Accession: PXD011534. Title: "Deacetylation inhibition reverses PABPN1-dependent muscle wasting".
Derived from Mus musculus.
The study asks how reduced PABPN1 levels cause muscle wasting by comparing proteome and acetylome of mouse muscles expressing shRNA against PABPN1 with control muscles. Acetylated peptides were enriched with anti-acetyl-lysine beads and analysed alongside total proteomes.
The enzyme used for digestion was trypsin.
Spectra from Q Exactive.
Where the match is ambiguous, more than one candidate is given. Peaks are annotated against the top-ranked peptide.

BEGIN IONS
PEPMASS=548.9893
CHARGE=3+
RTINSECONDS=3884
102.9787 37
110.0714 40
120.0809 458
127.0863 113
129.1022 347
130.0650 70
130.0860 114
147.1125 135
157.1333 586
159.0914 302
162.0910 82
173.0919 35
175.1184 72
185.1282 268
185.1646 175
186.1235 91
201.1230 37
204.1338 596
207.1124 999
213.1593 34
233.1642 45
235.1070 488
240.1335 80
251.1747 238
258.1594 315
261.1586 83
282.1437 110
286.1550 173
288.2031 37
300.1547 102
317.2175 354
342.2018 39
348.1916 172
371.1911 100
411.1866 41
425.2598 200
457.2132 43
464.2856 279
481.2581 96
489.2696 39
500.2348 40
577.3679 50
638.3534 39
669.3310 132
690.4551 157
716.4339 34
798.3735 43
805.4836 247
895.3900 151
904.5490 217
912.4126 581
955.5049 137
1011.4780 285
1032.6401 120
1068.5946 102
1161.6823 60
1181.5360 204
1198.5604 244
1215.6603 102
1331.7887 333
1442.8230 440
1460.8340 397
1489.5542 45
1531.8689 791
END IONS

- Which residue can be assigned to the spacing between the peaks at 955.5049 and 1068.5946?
  Delta = 113.0897; match: leucine or isoleucine (L/I) (residue mass 113.0841).

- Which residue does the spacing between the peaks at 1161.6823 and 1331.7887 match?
  Taking the difference yields 170.1064, in agreement with lysine (K) with acetylation, residue mass 170.1055.

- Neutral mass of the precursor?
  1643.946 Da, from (m/z − 1.00728) × 3.

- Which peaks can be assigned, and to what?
  1531.8689 y13 | 204.1338 y2 | 157.1333 a2 | 120.0809 imm F | 1442.8230 y12-H2O | 1460.8340 y12 | 317.2175 y3 | 129.1022 y1-H2O | 1331.7887 y11 | 464.2856 y4 | 185.1282 b2 | 805.4836 y7 | 904.5490 y8 | 690.4551 y6 | 955.5049 b8 | 147.1125 y1 | 1032.6401 y9 | 130.0860 y1-NH3 | 282.1437 internal EK(ac)-H2O | 300.1547 internal EK(ac) | 1068.5946 b9 | 371.1911 internal AEK(ac) | 186.1235 y2-H2O | 261.1586 internal LF | 1161.6823 y10 | 577.3679 y5 | 233.1642 internal LF-CO | 500.2348 internal AEK(ac)E | 489.2696 internal DLLF | 342.2018 internal DLL

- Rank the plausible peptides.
  LAEK(ac)EKVDLLFLGK
Conf.: 99%
Looks chimeric with: SFLVWVNEEDHLR [z=3] - 175.1184 y1 | 235.1070 b2 | 288.2031 y2 | 348.1916 b3 | 425.2598 y3 | 669.3310 y5 | 798.3735 y6 | 912.4126 y7 | 1011.4780 y8